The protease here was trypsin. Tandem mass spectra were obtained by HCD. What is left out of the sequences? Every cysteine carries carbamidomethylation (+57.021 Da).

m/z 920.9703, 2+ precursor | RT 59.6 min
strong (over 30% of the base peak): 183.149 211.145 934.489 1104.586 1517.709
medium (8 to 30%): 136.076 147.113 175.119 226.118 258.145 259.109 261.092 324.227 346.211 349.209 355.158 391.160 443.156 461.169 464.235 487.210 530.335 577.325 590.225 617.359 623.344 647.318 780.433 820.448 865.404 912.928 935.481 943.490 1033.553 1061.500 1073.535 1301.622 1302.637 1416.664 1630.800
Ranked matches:
1) PLLTDTEQYYSALAQK, secure
Calculated monoisotopic mass: 1839.9254 Da
Matched intensity: 54%
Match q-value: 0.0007
Precursor neutral mass: 1839.926 Da
Marked peaks: imm Y = 136.076, y(1) = 147.113, a(2) = 183.149, b(2) = 211.145, y(2)-NH3 = 258.145, b(3) = 324.227, y(3) = 346.211, y(5) = 530.335, y(6) = 617.359, b(6)-H2O = 623.344, y(7) = 780.433, y(8) = 943.490, b(9) = 1061.500, y(11) = 1301.622, y(11) isotope = 1302.637, y(12) = 1416.664, y(13) = 1517.709, y(14) = 1630.800